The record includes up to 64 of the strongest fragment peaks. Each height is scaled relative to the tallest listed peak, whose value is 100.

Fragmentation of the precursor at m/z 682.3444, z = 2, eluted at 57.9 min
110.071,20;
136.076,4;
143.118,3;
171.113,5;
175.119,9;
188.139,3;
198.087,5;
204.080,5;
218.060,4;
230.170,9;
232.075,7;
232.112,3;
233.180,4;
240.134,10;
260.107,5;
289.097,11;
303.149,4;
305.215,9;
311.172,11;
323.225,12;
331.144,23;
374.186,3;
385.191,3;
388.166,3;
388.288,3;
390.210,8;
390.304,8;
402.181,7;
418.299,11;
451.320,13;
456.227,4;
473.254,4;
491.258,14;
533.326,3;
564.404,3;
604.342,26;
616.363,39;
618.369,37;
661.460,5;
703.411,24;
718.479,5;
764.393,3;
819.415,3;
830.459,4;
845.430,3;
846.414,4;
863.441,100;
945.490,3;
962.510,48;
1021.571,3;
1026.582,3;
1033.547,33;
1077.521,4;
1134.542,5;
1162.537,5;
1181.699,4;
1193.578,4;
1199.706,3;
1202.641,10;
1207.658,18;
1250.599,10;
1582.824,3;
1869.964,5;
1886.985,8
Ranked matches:
- LGC(+57.02)AVC(+57.02)VLTGASR, 99%
Modifications: carbamidomethylation on C3 and carbamidomethylation on C6
Elemental formula: C55H98N18O18S2
Error: -0.4 ppm
Intensity explained: 55%
Cleavages seen: 10 of 12
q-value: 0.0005
Taxon: Rattus norvegicus
Measured neutral mass: 1362.674 Da
Stretches of unproven order: G10-S12
What each peak is:
110.071,20 ?;
136.076,4 ?;
143.118,3 a_2;
171.113,5 b_2;
175.119,9 y_1;
188.139,3 ?;
198.087,5 ?;
204.080,5 internal C(+57.02)A-CO;
218.060,4 internal GC(+57.02);
230.170,9 ?;
232.075,7 internal C(+57.02)A;
232.112,3 internal VC(+57.02)-CO;
233.180,4 ?;
240.134,10 ?;
260.107,5 internal VC(+57.02);
289.097,11 internal GC(+57.02)A;
303.149,4 a_3;
305.215,9 ?;
311.172,11 ?;
323.225,12 ?;
331.144,23 b_3;
374.186,3 a_4;
385.191,3 ?;
388.166,3 internal GC(+57.02)AV;
388.288,3 ?;
390.210,8 y_4;
390.304,8 ?;
402.181,7 b_4;
418.299,11 ?;
451.320,13 ?;
456.227,4 ?;
473.254,4 ?;
491.258,14 y_5;
533.326,3 ?;
564.404,3 ?;
604.342,26 y_6;
616.363,39 ?;
618.369,37 ?;
661.460,5 ?;
703.411,24 y_7;
718.479,5 ?;
764.393,3 ?;
819.415,3 ?;
830.459,4 ?;
845.430,3 y_8-H2O;
846.414,4 y_8-NH3;
863.441,100 y_8;
945.490,3 y_9-NH3;
962.510,48 y_9;
1021.571,3 ?;
1026.582,3 ?;
1033.547,33 y_10;
1077.521,4 ?;
1134.542,5 ?;
1162.537,5 ?;
1181.699,4 ?;
1193.578,4 y_11;
1199.706,3 ?;
1202.641,10 ?;
1207.658,18 ?;
1250.599,10 y_12;
1582.824,3 ?;
1869.964,5 ?;
1886.985,8 ?

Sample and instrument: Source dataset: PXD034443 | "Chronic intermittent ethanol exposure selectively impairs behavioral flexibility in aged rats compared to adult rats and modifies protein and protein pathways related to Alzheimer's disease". The specimen is from Rattus norvegicus. Conditions of this sample: material: hippocampus; time: young adult (8 weeks old at start); tmt mix: ethanol gavage and water gavage rats; fraction: 1. For digestion, trypsin was used. Instrument of acquisition: Q Exactive HF.